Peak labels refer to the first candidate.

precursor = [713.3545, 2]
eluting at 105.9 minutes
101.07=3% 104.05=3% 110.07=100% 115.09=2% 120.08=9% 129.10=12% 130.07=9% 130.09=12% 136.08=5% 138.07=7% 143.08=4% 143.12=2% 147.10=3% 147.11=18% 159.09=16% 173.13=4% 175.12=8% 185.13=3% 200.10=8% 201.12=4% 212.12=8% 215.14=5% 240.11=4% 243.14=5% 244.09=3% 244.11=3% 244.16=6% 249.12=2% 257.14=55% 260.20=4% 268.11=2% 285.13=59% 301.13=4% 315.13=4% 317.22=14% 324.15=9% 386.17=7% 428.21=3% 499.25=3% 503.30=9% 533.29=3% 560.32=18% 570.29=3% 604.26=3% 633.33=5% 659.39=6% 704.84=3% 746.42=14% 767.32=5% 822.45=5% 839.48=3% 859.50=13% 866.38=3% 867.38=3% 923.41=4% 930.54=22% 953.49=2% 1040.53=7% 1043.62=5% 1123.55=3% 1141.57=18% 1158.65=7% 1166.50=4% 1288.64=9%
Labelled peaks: M immonium = 104.05; H immonium = 110.07; F immonium = 120.08; y1-H2O = 129.10; y1-NH3 = 130.09; Y immonium = 136.08; y1 = 147.11; W immonium = 159.09; GW internal = 244.11; FT internal = 249.12; a2 = 257.14; y2 = 260.20; b2 = 285.13; GWG internal = 301.13; y3 = 317.22; y4 = 503.30; y5 = 560.32; b5 = 604.26; y6 = 659.39; precursor-NH3++ = 704.84; b6 = 767.32; y7 = 822.45; b7 = 866.38; b8 = 923.41; y8 = 953.49; y9 = 1040.53; y10-H2O = 1123.55; y10 = 1141.57; b10 = 1166.50; y11 = 1288.64
Best hit: HFTSMYVGWGIK [99%]
Calculated monoisotopic mass: 1424.6911 Da
Precursor error: +2.4 ppm
Share of listed intensity explained: 68%
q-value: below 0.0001
Protein's organism: Chlamydomonas reinhardtii
Neutral mass: 1424.694 Da
Residues whose order the peaks leave open: none

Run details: Taxon: Chlamydomonas reinhardtii. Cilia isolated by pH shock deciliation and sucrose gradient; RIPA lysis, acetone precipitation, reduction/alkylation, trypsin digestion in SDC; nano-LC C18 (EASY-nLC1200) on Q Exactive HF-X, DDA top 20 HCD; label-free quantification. Digestion protease: trypsin. Fragmented by HCD.